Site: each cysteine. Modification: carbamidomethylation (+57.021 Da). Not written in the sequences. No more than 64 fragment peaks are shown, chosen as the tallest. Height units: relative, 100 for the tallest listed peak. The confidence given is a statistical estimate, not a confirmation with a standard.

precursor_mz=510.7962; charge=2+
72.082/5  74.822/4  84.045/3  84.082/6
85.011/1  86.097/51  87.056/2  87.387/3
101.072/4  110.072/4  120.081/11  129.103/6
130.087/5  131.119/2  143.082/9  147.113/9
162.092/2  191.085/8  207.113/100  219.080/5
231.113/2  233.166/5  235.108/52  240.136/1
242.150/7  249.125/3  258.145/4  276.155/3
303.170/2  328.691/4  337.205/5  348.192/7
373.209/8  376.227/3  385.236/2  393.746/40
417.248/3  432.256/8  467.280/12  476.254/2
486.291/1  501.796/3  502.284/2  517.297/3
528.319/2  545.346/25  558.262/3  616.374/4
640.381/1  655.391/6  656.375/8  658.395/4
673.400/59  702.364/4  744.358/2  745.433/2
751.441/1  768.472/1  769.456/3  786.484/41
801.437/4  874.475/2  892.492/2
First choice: SFIQLREK, 99%
Calculated mass: 1019.5764 Da | Precursor error: +1.4 ppm | Bonds covered: 7 of 7 | From protein: Cytochrome P450 (Cyp2b10, G3X8Q9) | Location: 54-61 | Taxon: Mus musculus | Stretches of unproven order: none
Ions assigned:
72.082/5 [?]  74.822/4 [?]  84.045/3 [Imm-E-H2O]  84.082/6 [Imm-K-NH3]
85.011/1 [?]  86.097/51 [Imm-L/I]  87.056/2 [?]  87.387/3 [?]
101.072/4 [Imm-Q]  110.072/4 [?]  120.081/11 [Imm-F]  129.103/6 [y1-H2O+]
130.087/5 [y1-NH3+]  131.119/2 [?]  143.082/9 [?]  147.113/9 [y1+]
162.092/2 [?]  191.085/8 [?]  207.113/100 [a2+]  219.080/5 [?]
231.113/2 [?]  233.166/5 [?]  235.108/52 [b2+]  240.136/1 [?]
242.150/7 [int(IQ)]  249.125/3 [?]  258.145/4 [y2-H2O+]  276.155/3 [y2+]
303.170/2 [?]  328.691/4 [y5-NH3++]  337.205/5 [y5++]  348.192/7 [b3+]
373.209/8 [?]  376.227/3 [?]  385.236/2 [y6-NH3++]  393.746/40 [y6++]
417.248/3 [?]  432.256/8 [y3+]  467.280/12 [y7++]  476.254/2 [b4+]
486.291/1 [?]  501.796/3 [precursor-H2O++]  502.284/2 [precursor-NH3++]  517.297/3 [?]
528.319/2 [y4-NH3+]  545.346/25 [y4+]  558.262/3 [?]  616.374/4 [?]
640.381/1 [?]  655.391/6 [y5-H2O+]  656.375/8 [y5-NH3+]  658.395/4 [?]
673.400/59 [y5+]  702.364/4 [?]  744.358/2 [?]  745.433/2 [b6+]
751.441/1 [?]  768.472/1 [y6-H2O+]  769.456/3 [y6-NH3+]  786.484/41 [y6+]
801.437/4 [?]  874.475/2 [b7+]  892.492/2 [?]

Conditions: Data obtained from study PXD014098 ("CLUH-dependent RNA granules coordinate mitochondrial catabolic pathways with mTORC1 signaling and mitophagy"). Organism of origin: Mus musculus. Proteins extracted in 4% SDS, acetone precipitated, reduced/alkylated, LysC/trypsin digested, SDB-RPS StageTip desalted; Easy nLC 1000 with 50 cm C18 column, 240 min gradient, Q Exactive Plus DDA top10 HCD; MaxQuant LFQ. Recorded for this sample: material: primary hepatocytes; genotype: liver-specific Cluh knockout. The proteins underwent trypsin digestion. MS/MS fragmentation: HCD.